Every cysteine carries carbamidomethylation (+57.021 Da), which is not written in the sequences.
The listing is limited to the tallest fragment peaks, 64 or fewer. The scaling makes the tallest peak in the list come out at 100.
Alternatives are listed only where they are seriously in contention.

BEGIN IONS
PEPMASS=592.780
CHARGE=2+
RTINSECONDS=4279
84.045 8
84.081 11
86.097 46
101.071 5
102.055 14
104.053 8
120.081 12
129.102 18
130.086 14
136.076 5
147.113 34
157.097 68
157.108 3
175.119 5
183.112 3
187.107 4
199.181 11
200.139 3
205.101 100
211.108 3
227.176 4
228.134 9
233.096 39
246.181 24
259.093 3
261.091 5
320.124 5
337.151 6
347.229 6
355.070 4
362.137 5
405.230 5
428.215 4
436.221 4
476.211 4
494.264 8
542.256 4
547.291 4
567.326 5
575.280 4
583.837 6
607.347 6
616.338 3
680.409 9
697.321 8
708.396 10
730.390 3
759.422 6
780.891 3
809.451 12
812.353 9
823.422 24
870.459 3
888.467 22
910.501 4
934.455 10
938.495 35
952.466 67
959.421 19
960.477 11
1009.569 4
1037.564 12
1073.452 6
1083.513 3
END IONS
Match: TMEDTLM(+15.99)TVK [99%]
Formula: C48H85N11O19S2
Explained intensity: 60%
Protein's organism: Homo sapiens
Measured neutral mass: 1183.545 Da
Ion assignments: {"y1": 147.113, "y2": 246.181, "y3": 347.229, "y4": 494.264, "y5": 607.347, "y6": 708.396, "y7": 823.422, "y8": 952.466, "y9": 1083.513, "y9^2": 542.256, "b2": 233.096, "b3": 362.137, "y1-H2O": 129.102, "y1-NH3": 130.086, "y7-CH4SO": 759.422, "y8-CH4SO": 888.467, "y8-H2O": 934.455, "a2": 205.101, "ME internal": 261.091, "imm(E-H2O)": 84.045, "imm(K-NH3)": 84.081, "imm(L/I)": 86.097, "imm(E)": 102.055, "imm(M)": 104.053}

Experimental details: The sample was obtained from Homo sapiens. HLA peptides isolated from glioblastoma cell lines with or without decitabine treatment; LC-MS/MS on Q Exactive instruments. Experimental condition: material: glioblastoma cell line cells. Method used for fragmentation: HCD.